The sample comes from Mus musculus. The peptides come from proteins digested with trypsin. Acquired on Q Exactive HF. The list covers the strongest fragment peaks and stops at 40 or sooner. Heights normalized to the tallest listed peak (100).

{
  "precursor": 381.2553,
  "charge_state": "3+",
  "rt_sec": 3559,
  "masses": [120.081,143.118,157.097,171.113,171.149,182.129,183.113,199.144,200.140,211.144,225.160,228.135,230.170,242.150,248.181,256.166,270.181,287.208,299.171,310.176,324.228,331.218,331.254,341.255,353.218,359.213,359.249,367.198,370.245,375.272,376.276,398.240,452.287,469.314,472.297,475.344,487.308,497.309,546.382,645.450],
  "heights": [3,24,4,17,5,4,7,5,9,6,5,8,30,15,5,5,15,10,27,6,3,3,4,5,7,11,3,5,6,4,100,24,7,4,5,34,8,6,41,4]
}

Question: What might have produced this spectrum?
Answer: VGLQVVAVK[+229.1629] (prob. 99%)

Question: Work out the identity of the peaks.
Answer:
int GL-CO: 143.118
b2: 157.097
int GL: 171.113
int VV-CO: 171.149
int VV: 199.144
int QV-CO: 200.140
int QV: 228.135
intact tag: 230.170
int LQ: 242.150
b3: 270.181
int GLQ: 299.171
y1-NH3: 359.249
a4: 370.245
y1: 376.276
b4: 398.240
a5: 469.314
y2: 475.344
b5: 497.309
y3: 546.382
y4: 645.450

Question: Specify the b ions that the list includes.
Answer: b2, b3, b4 and b5.